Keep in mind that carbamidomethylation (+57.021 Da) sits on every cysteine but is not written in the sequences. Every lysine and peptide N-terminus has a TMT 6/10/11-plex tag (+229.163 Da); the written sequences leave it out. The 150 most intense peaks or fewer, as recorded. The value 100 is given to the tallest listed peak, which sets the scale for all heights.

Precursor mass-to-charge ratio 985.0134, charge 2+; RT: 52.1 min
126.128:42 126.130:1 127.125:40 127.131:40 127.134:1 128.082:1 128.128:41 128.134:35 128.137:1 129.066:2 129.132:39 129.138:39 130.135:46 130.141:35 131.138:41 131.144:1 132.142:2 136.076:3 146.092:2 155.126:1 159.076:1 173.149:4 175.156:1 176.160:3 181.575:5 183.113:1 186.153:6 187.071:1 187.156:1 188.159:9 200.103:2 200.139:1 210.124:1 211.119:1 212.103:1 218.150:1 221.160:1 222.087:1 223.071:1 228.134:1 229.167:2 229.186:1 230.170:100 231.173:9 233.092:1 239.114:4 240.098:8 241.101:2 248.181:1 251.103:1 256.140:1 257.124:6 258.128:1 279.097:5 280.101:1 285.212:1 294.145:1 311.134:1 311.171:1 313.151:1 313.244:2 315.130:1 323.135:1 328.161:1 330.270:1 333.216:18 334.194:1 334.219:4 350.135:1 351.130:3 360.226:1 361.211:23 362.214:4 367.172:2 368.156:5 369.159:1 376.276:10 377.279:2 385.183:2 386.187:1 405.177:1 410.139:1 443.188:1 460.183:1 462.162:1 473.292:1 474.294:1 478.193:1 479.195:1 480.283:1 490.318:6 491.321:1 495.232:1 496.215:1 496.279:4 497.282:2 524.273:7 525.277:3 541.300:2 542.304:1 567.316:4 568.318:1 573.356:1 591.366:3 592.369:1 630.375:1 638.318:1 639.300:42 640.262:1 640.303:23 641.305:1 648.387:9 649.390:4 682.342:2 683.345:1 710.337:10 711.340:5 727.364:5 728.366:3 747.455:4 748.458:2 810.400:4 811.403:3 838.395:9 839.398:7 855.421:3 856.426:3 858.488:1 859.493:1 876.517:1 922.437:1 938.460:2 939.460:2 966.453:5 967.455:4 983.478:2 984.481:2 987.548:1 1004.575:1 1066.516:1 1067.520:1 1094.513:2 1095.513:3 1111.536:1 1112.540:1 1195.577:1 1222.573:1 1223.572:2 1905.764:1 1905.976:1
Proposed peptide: MYDAQQQQVGTNK
Certainty: 0.99
Calculated mass: 1968.0141 Da
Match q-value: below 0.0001
Organism: Mus musculus
Observed mass: 1968.012 Da
Assigned peaks: 230.17 whole tag, 130.14 reporter, 126.13 reporter, 639.30 b3, 128.13 reporter, 131.14 reporter, 127.13 reporter, 127.13 reporter, 129.14 reporter, 129.13 reporter, 130.14 reporter, 128.13 reporter, 361.21 b1, 640.30 b3 iso1, 333.22 a1, 710.34 b4, 376.28 y1, 231.17 whole tag iso1, 838.40 b5, 648.39 y4, 524.27 b2, 839.40 b5 iso1, 257.12 int QQ, 490.32 y2, 966.45 b6, 711.34 b4 iso1, 279.10 int YD, 649.39 y4 iso1, 496.28 a2, 810.40 a5, 362.21 b1 iso1, 967.46 b6 iso1, 747.46 y5, 334.22 a1 iso1, 525.28 b2 iso1, 591.37 y3, 136.08 immonium Y, 811.40 a5 iso1, 1095.51 b7 iso1, 377.28 y1 iso1, 1094.51 b7, 748.46 y5 iso1, 682.34 a4, 200.10 int AQ, 132.14 reporter iso1, 938.46 a6, 385.18 int QQQ, 497.28 a2 iso1, 939.46 a6 iso1, 350.14 int YDA, 131.14 reporter, 159.08 int GT, 328.16 int AQQ, 315.13 int DAQ, 683.35 a4 iso1, 592.37 y3 iso1, 858.49 y6-NH3, 491.32 y2 iso1, 478.19 int YDAQ, 187.07 int DA, 200.14 int QV-CO, 473.29 y2-NH3, 251.10 int YD-CO, 126.13 reporter, 1066.52 a7, 641.31 b3 iso2, 228.13 int QV, 280.10 int YD iso1, 258.13 int QQ iso1, 1067.52 a7 iso1, 630.38 y4-H2O, 128.14 reporter, 859.49 y6-NH3 iso1, 1222.57 b8, 127.13 reporter, 443.19 int DAQQ, 386.19 int QQQ iso1, 573.36 y3-H2O, 479.20 int YDAQ iso1

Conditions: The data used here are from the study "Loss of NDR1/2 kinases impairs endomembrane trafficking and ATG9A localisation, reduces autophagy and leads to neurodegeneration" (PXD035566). The sample comes from Mus musculus. Sample details: strain: C57BL/6J background; material: hippocampus; time: postnatal day 20; extract: total proteome (phospho-enrichment flow-through), high-pH reversed-phase fraction; tmt mix: 5 control and 5 Ndr1/2 double knockout hippocampi; fraction: high-pH fraction 4. The digestion used trypsin. Acquisition details: instrument Orbitrap Eclipse, fragmentation HCD.